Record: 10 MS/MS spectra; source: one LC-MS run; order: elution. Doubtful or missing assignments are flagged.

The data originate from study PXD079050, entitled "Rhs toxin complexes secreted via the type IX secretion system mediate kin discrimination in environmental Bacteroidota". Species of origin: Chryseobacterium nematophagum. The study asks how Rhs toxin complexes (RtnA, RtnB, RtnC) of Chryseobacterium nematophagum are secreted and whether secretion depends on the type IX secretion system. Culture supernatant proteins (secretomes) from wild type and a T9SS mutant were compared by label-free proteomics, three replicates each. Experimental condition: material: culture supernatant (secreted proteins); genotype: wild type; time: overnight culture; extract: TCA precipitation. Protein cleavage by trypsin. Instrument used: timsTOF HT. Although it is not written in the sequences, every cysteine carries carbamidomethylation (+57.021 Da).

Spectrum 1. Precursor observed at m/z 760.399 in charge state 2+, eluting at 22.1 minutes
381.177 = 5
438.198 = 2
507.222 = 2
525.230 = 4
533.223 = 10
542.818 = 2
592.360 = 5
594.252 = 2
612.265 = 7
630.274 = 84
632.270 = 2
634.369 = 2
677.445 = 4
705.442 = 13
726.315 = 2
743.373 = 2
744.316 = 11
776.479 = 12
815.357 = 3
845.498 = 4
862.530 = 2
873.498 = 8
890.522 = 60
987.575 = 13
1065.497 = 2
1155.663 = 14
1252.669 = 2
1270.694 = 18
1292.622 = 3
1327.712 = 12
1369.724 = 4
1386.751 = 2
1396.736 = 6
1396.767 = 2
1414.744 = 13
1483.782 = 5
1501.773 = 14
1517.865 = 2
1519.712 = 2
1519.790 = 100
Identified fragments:
y6	533.223
y7	630.274
y8	744.316
y9	815.357
y11	1065.497
y13	1292.622
b5	592.360
b6	705.442
b7	776.479
b8	890.522
b9	987.575
b10^2	542.818
b11	1155.663
b12	1270.694
b13	1327.712
b14	1414.744
y7-H2O	612.265
b8-NH3	873.498
b14-H2O	1396.736
a6	677.445
a8	862.530
a14	1386.751
parent	1519.790
PPAD internal	381.177
PPADG internal	438.198
PPADGS internal	525.230
Proposed peptide: VKVQHIANPPADGSS, 99%
Molecular formula: C65H106N20O22

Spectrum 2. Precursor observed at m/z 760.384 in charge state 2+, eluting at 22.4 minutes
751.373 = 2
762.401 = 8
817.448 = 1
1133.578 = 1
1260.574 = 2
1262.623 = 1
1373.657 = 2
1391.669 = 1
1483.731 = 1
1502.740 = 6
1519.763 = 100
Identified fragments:
y7	817.448
y10	1133.578
y11	1262.623
y12	1391.669
b11	1260.574
b12	1373.657
parent-H2O^2	751.373
parent	1519.763
Proposed peptide: KEESTQNSLENIK, 90%
Molecular formula: C62H106N18O26; Species: Chryseobacterium nematophagum

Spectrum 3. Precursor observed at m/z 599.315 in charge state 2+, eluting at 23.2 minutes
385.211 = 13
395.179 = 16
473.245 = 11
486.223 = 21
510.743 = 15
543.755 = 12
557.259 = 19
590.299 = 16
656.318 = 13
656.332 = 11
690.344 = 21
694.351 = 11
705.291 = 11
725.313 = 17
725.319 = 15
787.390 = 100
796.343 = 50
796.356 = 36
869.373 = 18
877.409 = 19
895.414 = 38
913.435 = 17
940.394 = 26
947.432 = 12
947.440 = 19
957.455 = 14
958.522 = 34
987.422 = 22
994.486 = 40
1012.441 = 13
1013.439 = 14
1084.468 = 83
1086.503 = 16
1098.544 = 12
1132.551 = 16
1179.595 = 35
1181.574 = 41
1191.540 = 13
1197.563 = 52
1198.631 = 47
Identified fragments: no ion series assigned
Proposed peptide: unassigned

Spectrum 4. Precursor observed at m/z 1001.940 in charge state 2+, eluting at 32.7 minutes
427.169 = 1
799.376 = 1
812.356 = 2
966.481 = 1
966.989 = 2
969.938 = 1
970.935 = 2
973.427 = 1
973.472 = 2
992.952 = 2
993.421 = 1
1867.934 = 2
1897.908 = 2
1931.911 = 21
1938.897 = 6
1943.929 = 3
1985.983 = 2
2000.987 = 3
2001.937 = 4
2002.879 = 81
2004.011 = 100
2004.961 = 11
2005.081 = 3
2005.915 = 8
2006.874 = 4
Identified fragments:
y6	812.356
parent-CH4SO^2	969.938
parent-H2O^2	992.952
parent-NH3^2	993.421
parent	2002.879
Proposed peptide: LDSELKNM[+15.9949]Q[+0.9840]DMVEDYR, 25%; or LDSELKN[+0.9840]M[+15.9949]QDMVEDYR, 10%
The site of the modification is ambiguous.

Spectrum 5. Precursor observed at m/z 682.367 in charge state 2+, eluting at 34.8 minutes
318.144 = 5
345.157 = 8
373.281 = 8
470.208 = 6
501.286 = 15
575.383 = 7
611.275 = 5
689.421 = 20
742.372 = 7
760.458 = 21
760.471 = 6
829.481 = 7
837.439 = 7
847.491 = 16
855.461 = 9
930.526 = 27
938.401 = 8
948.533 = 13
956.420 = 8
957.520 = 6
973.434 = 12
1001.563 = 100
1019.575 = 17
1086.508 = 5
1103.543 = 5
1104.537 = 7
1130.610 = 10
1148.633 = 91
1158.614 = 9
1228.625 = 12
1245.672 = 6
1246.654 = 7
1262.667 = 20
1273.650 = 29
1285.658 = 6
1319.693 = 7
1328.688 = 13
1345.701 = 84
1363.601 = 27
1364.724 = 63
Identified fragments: no ion series assigned
Proposed peptide: not identified

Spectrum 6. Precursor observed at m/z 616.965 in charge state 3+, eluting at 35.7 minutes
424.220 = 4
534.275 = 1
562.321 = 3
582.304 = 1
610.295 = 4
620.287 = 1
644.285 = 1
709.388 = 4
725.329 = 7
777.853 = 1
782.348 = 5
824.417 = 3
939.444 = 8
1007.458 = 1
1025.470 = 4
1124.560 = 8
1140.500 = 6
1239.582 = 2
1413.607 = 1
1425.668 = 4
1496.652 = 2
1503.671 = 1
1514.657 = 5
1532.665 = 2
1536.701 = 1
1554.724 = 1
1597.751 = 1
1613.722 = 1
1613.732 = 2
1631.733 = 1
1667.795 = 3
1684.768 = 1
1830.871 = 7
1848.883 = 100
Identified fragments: no ion series assigned
Proposed peptide: none found

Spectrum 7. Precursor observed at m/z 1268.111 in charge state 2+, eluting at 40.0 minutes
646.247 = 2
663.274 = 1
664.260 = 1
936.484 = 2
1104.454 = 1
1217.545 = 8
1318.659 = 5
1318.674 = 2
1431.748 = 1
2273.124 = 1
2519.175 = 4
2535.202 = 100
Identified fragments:
y13	1318.659
y14	1431.748
y19^2	936.484
b6	664.260
b11	1104.454
b12	1217.545
b6-H2O	646.247
parent	2535.202
Proposed peptide: TCSVN[+0.9840]TPTGNAIPTANAGADYTIPK, 50%

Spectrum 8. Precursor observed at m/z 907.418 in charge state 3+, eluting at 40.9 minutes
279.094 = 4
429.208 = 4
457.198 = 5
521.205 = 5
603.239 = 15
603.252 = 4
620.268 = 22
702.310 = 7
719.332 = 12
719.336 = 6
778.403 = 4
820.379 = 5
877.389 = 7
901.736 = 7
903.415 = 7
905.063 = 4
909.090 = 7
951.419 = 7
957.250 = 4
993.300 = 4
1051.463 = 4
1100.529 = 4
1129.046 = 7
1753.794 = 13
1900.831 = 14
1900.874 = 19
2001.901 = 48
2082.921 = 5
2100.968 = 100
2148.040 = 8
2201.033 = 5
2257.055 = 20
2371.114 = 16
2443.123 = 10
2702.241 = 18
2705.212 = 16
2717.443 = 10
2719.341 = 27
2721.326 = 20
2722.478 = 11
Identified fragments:
y16	1753.794
y16^2	877.389
y17	1900.874
y18	2001.901
y19	2100.968
y20^2	1100.529
y21	2257.055
y21^2	1129.046
y22	2371.114
b2	279.094
b5	521.205
b6	620.268
b7	719.336
b8	820.379
y19-H2O	2082.921
b6-NH3	603.239
b7-NH3	702.310
parent-NH3^3	901.736
Proposed peptide: YDANGVVTFDTQDT[-18.0106]GFVHSSYGMVK, 10%; or YDANGVVTFDT[-18.0106]QDTGFVHSSYGMVK, 10%; or YDANGVVTFDTQDTGFVHS[-18.0106]SYGMVK, 5%; or YDANGVVTFDTQDTGFVHSS[-18.0106]YGMVK, 5%
The site of the modification is ambiguous.

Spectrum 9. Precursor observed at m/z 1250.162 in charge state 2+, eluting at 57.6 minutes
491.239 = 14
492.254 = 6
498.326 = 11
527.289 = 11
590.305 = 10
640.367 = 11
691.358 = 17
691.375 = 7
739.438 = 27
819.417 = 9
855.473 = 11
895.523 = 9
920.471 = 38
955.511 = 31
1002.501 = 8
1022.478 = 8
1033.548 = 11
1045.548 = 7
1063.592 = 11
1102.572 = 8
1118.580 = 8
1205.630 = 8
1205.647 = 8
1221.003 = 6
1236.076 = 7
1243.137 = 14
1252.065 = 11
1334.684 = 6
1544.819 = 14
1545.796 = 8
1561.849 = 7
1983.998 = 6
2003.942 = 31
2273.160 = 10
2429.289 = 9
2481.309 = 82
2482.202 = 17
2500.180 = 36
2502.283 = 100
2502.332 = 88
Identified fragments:
y5	491.239
y6	590.305
y7	691.358
y8	819.417
y9	920.471
y10	1033.548
y12	1205.630
y13	1334.684
y15	1544.819
y22	2273.160
b5	527.289
b6	640.367
b7	739.438
b9	955.511
b15-H2O	1561.849
Proposed peptide: LINAN[+0.9840]IVDTPLETAITQTVN[+0.9840]GTAK, 55%; or LIN[+0.9840]ANIVDTPLETAITQTVN[+0.9840]GTAK, 40%
The site of the modification is ambiguous.
Species: Chryseobacterium nematophagum

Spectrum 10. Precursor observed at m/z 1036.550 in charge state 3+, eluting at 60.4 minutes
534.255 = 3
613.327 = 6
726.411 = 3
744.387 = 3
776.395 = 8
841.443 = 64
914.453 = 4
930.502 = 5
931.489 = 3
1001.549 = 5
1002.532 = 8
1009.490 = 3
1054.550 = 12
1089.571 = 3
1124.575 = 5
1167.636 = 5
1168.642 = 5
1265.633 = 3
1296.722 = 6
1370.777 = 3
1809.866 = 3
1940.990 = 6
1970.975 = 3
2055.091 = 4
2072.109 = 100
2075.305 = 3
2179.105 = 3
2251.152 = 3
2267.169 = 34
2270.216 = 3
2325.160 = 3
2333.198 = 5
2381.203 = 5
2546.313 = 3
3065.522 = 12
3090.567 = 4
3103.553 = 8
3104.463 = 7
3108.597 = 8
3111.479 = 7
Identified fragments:
y4	534.255
y6	744.387
y7	841.443
y9	1054.550
y10	1167.636
y20^2	1089.571
y21	2325.160
b6	613.327
b7	726.411
b9	930.502
b10	1001.549
b19	1940.990
b22	2267.169
b18-H2O	1809.866
y10+i	1168.642
Proposed peptide: AIINSNLGFAPSNN[+0.9840]GENIILNVPPLTEER, 60%; or AIINSNLGFAPSN[+0.9840]NGENIILNVPPLTEER, 10%; or AIINSNLGFAPSNNGEN[+0.9840]IILNVPPLTEER, 10%
The site of the modification is ambiguous.
Species: Chryseobacterium nematophagum